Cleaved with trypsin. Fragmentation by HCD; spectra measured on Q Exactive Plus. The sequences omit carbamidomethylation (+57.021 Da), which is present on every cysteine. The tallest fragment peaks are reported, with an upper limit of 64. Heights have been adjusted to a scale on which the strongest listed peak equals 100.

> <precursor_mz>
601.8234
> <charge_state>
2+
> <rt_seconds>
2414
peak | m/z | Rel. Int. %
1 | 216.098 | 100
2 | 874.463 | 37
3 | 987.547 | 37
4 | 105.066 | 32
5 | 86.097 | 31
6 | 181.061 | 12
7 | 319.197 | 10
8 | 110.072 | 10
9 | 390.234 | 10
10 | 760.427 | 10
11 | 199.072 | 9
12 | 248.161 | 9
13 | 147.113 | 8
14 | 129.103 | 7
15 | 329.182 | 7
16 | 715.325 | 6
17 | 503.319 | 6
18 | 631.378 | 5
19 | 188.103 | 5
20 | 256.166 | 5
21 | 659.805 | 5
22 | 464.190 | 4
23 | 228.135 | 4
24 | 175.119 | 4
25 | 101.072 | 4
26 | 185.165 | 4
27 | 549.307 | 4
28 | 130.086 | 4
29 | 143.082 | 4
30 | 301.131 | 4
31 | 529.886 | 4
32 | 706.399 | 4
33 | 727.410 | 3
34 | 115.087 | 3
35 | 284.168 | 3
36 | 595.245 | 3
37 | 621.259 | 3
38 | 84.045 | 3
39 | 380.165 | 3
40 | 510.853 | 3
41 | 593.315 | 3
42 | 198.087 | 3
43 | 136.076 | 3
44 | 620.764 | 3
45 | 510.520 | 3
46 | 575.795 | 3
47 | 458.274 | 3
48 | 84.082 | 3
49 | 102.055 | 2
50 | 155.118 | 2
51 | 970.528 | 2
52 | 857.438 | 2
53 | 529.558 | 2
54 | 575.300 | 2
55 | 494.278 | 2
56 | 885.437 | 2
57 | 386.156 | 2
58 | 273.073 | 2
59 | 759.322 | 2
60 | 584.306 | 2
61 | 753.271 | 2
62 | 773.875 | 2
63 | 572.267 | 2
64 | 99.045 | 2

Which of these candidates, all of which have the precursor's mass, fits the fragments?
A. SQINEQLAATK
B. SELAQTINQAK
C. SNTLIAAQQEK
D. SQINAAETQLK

Option: A; peptide: SQINEQLAATK. Matching the b and y ions to the spectrum gives 13 for A, 2 for B, 1 for C and 7 for D.

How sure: 0.99
Fragment ions:
84.05 imm(E-H2O)
84.08 imm(K-NH3)
86.10 imm(L/I)
101.07 imm(Q)
102.06 imm(E)
115.09 int(AA-CO)
129.10 y1-H2O
130.09 y1-NH3
143.08 int(AA)
147.11 y1
188.10 a2
198.09 b2-H2O
199.07 b2-NH3
216.10 b2
228.14 int(IN)
248.16 y2
256.17 int(LAA)
319.20 y3
329.18 b3
390.23 y4
494.28 y9^2+
503.32 y5
549.31 y10-H2O^2+
572.27 b5
593.32 p-NH3^2+
631.38 y6
760.43 y7
857.44 y8-NH3
874.46 y8
970.53 y9-NH3
987.55 y9